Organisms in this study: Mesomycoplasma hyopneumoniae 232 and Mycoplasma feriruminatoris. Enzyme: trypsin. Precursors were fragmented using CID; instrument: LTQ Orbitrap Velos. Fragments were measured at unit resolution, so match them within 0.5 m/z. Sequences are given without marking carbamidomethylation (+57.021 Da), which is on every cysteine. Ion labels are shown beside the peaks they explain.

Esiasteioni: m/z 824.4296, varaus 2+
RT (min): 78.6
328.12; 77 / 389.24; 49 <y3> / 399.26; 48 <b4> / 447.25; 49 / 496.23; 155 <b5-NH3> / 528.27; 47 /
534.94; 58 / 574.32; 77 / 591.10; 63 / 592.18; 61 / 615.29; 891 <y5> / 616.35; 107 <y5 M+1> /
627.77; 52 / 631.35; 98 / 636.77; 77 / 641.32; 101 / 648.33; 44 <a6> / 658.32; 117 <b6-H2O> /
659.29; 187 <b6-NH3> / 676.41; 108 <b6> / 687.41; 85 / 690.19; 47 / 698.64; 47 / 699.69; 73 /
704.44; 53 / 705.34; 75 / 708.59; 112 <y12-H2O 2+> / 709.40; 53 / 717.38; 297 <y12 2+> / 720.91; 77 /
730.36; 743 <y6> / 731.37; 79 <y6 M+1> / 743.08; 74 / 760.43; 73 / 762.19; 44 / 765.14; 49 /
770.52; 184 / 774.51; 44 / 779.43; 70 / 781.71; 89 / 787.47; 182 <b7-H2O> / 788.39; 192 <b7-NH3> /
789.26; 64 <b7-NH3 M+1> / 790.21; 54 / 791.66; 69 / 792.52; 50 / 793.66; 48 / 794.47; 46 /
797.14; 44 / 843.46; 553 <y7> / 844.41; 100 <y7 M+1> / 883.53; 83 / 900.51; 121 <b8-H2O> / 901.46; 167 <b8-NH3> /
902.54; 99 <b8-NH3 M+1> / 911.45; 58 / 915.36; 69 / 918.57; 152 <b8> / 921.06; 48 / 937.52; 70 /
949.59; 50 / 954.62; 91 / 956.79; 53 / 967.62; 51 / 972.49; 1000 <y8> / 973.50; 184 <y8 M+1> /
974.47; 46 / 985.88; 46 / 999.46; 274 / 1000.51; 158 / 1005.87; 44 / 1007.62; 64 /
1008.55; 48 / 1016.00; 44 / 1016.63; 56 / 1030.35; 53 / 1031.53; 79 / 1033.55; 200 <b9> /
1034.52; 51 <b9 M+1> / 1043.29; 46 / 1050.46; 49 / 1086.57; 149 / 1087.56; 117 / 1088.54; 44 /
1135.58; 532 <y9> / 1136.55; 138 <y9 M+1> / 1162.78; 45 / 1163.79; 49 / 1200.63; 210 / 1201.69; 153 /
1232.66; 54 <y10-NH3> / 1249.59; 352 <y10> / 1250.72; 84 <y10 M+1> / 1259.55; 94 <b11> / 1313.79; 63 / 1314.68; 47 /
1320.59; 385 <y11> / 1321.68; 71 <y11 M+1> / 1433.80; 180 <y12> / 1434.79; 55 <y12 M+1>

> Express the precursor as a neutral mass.
1646.845 Da, i.e. (m/z − 1.00728) × 2.

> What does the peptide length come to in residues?
14 residues in total.

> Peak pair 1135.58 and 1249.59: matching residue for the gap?
Observed difference: 114.01. Matching residue: asparagine (N). Residue mass: 114.04.

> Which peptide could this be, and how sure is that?
TILANYEIDPELEK - confident, 99%

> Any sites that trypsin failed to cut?
Zero.

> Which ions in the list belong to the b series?
b4, b6, b8, b9 and b11.

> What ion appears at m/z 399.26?
The m/z 399.26 peak is b4, meaning the first 4 residues (TILA), charge 1+.

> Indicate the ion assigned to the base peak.
m/z: 972.49 | Ion: y8 | Description: the last 8 residues (EIDPELEK), charge 1+